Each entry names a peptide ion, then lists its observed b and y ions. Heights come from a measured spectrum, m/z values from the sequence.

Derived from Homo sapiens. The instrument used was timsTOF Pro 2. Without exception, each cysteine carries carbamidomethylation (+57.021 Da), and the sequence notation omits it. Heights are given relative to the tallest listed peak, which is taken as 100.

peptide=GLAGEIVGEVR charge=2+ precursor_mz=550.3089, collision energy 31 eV
242.150 [50] b(3)
274.187 [42] y(2)
299.171 [33] b(4)
403.230 [28] y(3)
428.214 [30] b(5)
460.251 [100] y(4)
541.298 [43] b(6)
559.320 [58] y(5)
640.366 [23] b(7)
672.404 [33] y(6)
697.388 [30] b(8)
801.446 [41] y(7)
858.468 [47] y(8)
929.505 [61] y(9)

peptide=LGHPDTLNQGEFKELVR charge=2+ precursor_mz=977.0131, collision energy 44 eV
308.172 [99] b(3)
520.251 [89] b(5)
644.409 [60] y(5)
848.426 [100] b(8)
976.485 [73] b(9)
977.541 [56] y(8)
1219.643 [55] y(10)
1437.712 [60] b(13)

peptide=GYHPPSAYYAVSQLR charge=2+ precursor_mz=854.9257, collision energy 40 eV
358.151 [71] b(3)
455.204 [57] b(4)
639.289 [100] b(6)
710.326 [63] b(7)
836.462 [41] y(7)
873.389 [42] b(8)
999.526 [5] y(8)
1254.648 [38] y(11)
1351.700 [44] y(12)
1421.648 [25] b(13)